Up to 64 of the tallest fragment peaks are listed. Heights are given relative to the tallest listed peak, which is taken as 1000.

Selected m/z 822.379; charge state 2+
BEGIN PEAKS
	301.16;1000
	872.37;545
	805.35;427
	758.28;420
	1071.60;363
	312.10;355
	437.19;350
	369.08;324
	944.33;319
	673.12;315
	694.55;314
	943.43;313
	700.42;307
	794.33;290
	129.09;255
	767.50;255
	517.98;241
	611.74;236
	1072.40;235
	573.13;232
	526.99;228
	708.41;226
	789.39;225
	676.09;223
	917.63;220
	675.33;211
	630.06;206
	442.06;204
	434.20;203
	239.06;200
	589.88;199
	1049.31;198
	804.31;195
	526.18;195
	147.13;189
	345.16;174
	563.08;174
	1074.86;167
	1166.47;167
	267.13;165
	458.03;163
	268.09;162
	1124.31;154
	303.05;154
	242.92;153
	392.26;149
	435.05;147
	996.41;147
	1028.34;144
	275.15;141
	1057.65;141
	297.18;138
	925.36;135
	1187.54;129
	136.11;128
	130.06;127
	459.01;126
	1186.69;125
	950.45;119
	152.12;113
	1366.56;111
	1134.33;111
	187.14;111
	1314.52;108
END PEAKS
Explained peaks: [(147.13, "y1 +K"), (301.16, "y3 +PG"), (526.18, "y6 +GPA"), (872.37, "y10"), (437.19, "y10^2"), (943.43, "y11 +A"), (1071.60, "y13 +GA"), (1314.52, "y16 +GAD"), (242.92, "b2 +(ac)-AE"), (458.03, "b5 +SGA"), (573.13, "b6 +D"), (630.06, "b7 +G"), (129.09, "y1-H2O"), (187.14, "y2-NH3"), (312.10, "b3-H2O"), (369.08, "b4-H2O"), (1072.40, "y13 iso1")]
What it could be: {"(ac)-AESGADGAASGTTGPAPGK": "99%"}
Monoisotopic mass: 1642.7435 Da; Share of listed intensity explained: 36%; Bond coverage: 10 of 18

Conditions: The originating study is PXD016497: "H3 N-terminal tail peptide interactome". The sample was prepared from Xenopus laevis. The sample: material: egg extract; extract: biotinylated H3.3 N-terminal tail peptide pull-down, streptavidin beads. Enzyme used for proteolysis: trypsin. Peptides were fragmented with HCD and the spectra were recorded on Orbitrap Fusion. Fragment m/z values are accurate only to about 0.5.